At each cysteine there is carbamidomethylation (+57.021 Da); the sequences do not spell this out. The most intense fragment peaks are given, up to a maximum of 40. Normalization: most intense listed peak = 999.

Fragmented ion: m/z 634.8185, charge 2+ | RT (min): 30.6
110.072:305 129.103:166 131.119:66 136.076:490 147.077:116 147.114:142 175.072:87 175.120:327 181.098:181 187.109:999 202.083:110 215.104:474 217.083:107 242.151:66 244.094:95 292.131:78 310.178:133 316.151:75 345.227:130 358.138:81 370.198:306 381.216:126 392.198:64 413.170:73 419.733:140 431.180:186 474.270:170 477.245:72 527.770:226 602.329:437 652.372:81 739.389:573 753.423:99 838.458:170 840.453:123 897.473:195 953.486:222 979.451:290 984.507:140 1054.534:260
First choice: DVTDVHQEAVR [99%]
Modified residues: none
Formula: C52H85N17O20
Calculated mass: 1267.6157 Da
Precursor error: +5.3 ppm
Matched intensity: 64%
Protein's organism: Candida albicans
Measured neutral mass: 1267.622 Da
Order taken from the database: D1-V2, A9-V10
Peak identities:
110.072,imm. H
175.120,y1
187.109,a2
215.104,b2
217.083,internal TD
316.151,b3
345.227,y3
370.198,y6++
413.170,b4-H2O
419.733,y7++
431.180,b4
474.270,y4
477.245,y8++
527.770,y9++
602.329,y5
739.389,y6
838.458,y7
953.486,y8
1054.534,y9

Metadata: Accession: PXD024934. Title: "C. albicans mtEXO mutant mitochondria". Species: Candida albicans. Sample details: material: isolated mitochondria; extract: FASP trypsin digest. Digestion of the proteins employed trypsin. Recorded with HCD fragmentation (instrument: LTQ Orbitrap Elite).